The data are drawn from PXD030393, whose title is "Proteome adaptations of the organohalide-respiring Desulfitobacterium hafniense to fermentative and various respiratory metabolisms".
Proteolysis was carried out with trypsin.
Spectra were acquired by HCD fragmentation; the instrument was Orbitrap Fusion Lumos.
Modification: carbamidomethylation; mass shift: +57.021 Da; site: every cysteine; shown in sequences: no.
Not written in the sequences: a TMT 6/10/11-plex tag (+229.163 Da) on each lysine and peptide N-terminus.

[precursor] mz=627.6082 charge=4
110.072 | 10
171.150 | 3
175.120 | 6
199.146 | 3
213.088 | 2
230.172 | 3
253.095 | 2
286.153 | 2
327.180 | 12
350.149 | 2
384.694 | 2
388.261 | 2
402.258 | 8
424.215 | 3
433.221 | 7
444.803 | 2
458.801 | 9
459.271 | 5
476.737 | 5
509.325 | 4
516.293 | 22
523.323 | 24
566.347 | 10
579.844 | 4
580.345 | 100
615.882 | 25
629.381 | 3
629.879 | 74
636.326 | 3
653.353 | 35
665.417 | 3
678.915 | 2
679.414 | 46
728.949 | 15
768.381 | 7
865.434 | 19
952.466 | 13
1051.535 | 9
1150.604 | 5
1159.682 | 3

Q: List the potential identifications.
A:
1) SKELENVVVVSPDHGGVQR - 0.99

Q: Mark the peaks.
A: 110.072 H immonium | 171.150 internal VV-CO | 175.120 y1 | 199.146 internal VV | 213.088 internal PD | 230.172 tag ion | 253.095 internal DH | 286.153 y2-NH3 | 327.180 y6^2 | 350.149 internal PDH | 384.694 y7^2 | 402.258 b3^2 | 424.215 y8-H2O^2 | 433.221 y8^2 | 458.801 b4^2 | 459.271 y4 | 476.737 y9^2 | 516.293 y5 | 523.323 b5^2 | 580.345 b6^2 | 629.879 b7^2 | 636.326 y6-NH3 | 653.353 y6 | 679.414 b8^2 | 728.949 b9^2 | 768.381 y7 | 865.434 y8 | 952.466 y9 | 1051.535 y10 | 1150.604 y11 | 1159.682 b6

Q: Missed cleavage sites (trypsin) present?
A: After K2; 1 in total.